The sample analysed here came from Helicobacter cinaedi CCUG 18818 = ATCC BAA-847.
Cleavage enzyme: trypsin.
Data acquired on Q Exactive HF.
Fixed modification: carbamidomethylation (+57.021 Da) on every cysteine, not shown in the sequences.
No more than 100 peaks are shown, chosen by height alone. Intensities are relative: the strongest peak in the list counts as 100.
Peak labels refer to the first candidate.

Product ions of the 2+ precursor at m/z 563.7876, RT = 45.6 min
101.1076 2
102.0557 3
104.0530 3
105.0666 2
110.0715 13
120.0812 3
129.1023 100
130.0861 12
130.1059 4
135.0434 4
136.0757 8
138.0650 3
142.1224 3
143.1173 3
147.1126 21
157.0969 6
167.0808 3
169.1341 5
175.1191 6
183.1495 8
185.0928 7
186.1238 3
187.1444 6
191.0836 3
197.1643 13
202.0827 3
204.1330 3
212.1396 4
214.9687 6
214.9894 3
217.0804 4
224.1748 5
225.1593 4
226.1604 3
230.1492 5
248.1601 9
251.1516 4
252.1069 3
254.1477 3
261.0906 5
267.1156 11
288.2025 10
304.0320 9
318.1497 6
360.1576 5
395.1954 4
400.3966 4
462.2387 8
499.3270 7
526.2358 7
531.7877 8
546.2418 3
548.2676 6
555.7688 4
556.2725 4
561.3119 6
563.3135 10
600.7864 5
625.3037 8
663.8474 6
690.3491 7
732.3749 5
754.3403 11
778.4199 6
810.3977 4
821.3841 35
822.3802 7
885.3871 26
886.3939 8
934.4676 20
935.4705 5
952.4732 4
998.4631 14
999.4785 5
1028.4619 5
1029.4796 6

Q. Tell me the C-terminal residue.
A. K, that is, lysine.

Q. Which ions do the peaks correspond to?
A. y1 at 147.1126, y2 at 248.1601, y3 at 395.1954, y4 at 526.2358, y5 at 625.3037, y6 at 754.3403, y7 at 885.3871, y8 at 998.4631, b6 at 732.3749, y1-H2O at 129.1023, y1-NH3 at 130.0861, y2-H2O at 230.1492, y4-CH4SO at 462.2387, y6-CH4SO at 690.3491, y7-CH4SO at 821.3841, y8-CH4SO at 934.4676, b2-H2O at 224.1748, b2-NH3 at 225.1593, a1 at 101.1076, parent-CH4SO++ at 531.7877, int MEV at 360.1576, E immonium at 102.0557, M immonium at 104.0530, y1-H2O iso1 at 130.1059, y7-CH4SO iso1 at 822.3802, y7 iso1 at 886.3939, y8-CH4SO iso1 at 935.4705

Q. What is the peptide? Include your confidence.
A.
#1 KLMEVMM(+15.99)TK (confidence 98%)

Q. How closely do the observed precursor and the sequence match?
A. The calculated m/z comes out at 563.7871, for an error of +0.9 ppm.

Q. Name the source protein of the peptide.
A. Ubiquinol cytochrome c oxidoreductase (HCBAA847_0084, A0AAI8MKK6), residues 21 to 29 (shared; other genes: 1).